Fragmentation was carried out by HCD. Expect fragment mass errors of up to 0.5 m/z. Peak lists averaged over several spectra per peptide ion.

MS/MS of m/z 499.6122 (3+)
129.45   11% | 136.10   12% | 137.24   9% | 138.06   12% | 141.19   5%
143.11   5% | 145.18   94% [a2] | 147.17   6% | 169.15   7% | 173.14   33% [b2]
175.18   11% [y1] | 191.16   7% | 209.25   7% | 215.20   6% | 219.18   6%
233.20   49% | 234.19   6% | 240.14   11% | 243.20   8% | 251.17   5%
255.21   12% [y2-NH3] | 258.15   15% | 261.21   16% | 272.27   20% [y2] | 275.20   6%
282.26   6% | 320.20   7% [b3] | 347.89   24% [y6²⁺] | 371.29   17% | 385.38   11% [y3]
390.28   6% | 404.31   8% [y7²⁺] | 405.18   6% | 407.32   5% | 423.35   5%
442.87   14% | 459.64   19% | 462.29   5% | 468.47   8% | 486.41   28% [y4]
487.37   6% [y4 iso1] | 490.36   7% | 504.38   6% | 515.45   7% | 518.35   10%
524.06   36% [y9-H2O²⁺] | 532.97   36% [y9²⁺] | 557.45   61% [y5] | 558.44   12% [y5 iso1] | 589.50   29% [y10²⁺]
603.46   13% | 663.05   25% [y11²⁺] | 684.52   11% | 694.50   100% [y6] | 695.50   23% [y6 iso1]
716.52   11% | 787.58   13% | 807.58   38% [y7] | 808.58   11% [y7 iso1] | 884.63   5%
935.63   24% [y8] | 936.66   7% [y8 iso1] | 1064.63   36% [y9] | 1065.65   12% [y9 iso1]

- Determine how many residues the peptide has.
  13 residues long.

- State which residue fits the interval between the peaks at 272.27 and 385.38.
  The spacing of 113.11 matches leucine or isoleucine (L/I), whose residue mass is 113.08.

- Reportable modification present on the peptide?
  No.

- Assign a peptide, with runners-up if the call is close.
  #1 TAFIEQIHATLPR - firm

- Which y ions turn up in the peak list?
  y1, y2, y3, y4, y5, y6, y7, y8, y9, y10 and y11.

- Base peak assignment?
  The m/z 694.50 peak is y6, meaning the last 6 residues (HATLPR), charge 1+.